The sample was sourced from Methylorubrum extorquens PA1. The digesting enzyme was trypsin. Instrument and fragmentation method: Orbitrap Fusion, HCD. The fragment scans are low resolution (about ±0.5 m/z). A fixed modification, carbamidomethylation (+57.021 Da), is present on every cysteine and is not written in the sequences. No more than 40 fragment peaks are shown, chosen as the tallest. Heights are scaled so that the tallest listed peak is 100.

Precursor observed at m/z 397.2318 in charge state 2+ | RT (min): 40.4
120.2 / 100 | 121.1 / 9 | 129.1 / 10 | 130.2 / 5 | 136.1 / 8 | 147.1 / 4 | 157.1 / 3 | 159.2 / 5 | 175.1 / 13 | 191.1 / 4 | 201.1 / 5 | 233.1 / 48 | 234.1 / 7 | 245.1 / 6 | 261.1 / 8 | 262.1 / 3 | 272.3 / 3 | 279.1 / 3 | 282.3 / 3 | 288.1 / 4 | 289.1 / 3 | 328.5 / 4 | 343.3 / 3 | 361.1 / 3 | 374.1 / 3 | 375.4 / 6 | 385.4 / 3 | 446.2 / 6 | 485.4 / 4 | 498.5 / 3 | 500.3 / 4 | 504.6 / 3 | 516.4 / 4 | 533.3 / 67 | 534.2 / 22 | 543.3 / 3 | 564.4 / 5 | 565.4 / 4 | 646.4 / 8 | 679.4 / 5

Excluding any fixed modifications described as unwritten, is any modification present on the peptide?
No, nothing to report.

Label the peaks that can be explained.
y1-H2O 157.1
y1 175.1
a2 233.1
y2-NH3 245.1
b2 261.1
y2 262.1
y3 375.4
y4 446.2
y5 533.3
y5 isotope 534.2
y6 646.4

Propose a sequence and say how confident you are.
FLSALSR (confidence 99%)

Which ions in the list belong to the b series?
b2.

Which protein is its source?
ATP-binding protein Uup (uup, A0AAX3W9Y0), residues 179 to 185; number of other genes with the same peptide: 1.

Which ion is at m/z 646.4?
mz=646.4; ion=y6; description=the last 6 residues (LSALSR), charge 1+

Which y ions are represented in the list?
y1, y2, y3, y4, y5 and y6.